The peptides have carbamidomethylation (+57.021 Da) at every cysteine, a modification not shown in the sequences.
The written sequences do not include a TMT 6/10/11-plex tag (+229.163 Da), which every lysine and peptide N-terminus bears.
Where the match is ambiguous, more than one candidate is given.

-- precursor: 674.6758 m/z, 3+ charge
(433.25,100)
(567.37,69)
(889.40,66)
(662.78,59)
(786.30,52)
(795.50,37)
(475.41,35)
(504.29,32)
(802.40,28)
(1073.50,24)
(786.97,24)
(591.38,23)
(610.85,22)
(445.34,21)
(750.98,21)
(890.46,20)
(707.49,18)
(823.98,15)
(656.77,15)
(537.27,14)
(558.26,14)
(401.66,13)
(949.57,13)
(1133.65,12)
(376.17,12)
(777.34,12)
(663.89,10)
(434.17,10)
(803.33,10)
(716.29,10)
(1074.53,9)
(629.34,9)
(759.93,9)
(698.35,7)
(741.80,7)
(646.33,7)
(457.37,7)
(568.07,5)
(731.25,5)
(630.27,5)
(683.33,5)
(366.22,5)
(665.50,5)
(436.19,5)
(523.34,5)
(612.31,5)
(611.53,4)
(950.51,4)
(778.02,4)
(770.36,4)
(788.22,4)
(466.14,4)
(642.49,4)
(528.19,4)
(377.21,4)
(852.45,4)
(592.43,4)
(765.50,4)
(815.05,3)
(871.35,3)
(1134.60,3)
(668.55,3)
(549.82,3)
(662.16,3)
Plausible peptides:
* GGSGGEGASPSPSSSSAGK (99%)
Mods: only the fixed ones | Theoretical neutral mass: 2021.0067 Da | Share of listed intensity explained: 77% | Bond coverage: 10 of 18 | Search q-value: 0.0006 | Source protein: Microtubule cross-linking factor 3 (MTCL3, Q5TF21) | Protein's organism: Homo sapiens
Annotation: y1 376.17 | y1 iso1 377.21 | b8^2 401.66 | y2 433.25 | y2 iso1 434.17 | b9-H2O^2 436.19 | b9^2 445.34 | y8^2 475.41 | y3 504.29 | b11^2 537.27 | y10-H2O^2 558.26 | y10^2 567.37 | y4 591.38 | y4 iso1 592.43 | y11^2 610.85 | b13^2 629.34 | b15-H2O^2 707.49 | b15^2 716.29 | b7 731.25 | b16-H2O^2 750.98 | b16^2 759.93 | y6 765.50 | b17-H2O^2 786.30 | b17^2 795.50 | b8 802.40 | b8 iso1 803.33 | b18^2 823.98 | y7 852.45 | b9 889.40 | b9 iso1 890.46 | y8 949.57 | y8 iso1 950.51 | b11 1073.50 | b11 iso1 1074.53 | y10 1133.65 | y10 iso1 1134.60

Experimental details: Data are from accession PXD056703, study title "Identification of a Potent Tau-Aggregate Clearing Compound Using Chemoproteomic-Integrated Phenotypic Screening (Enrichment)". Taxon: Homo sapiens. Sample details: strain: SH-SY5Y; material: cell lysate; extract: streptavidin enrichment of probe-labelled proteins. Protein digestion was performed with trypsin. Instrument = Orbitrap Fusion Lumos; fragmentation = CID. Fragments were measured at unit resolution, so match them within 0.5 m/z.